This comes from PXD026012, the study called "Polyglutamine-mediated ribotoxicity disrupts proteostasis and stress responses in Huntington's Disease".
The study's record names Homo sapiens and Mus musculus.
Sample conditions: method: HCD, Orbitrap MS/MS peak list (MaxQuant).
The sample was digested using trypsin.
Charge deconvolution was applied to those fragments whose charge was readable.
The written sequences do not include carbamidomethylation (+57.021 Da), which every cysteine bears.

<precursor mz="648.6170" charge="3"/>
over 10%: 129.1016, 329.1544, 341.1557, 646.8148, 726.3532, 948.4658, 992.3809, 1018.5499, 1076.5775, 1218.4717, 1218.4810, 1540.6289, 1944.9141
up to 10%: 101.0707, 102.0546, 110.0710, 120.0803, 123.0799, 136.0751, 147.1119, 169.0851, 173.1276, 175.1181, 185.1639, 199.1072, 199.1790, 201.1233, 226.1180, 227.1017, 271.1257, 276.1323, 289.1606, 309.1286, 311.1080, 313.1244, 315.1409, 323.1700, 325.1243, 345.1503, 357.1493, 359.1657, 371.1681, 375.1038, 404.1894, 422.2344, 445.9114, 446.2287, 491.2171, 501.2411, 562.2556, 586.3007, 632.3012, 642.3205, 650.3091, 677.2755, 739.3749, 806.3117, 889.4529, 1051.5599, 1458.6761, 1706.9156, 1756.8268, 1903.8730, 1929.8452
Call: FQQPPQPEGEEDASDGGR, probability 0.99
Calculated monoisotopic mass: 1942.8293 Da; Error: -0.1 ppm; Matched intensity: 21%; Bond coverage: 12 of 17; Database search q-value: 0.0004; Protein: RNA cytosine C(5)-methyltransferase NSUN2 (Nsun2, Q1HFZ0); Residues: 10-27; Organism: Mus musculus; Residues the ladder does not order: F1-Q2, P5-Q6, P7-E8, G9-E10
Fragment annotation: 101.0707 = immonium Q; 102.0546 = immonium E; 120.0803 = immonium F; 175.1181 = y1; 276.1323 = b2; 289.1606 = y3; 404.1894 = b3; 491.2171 = y5; 501.2411 = b4; 562.2556 = y6; 677.2755 = y7; 726.3532 = b6; 806.3117 = y8; 992.3809 = y10; 1218.4810 = y12; 1540.6289 = b14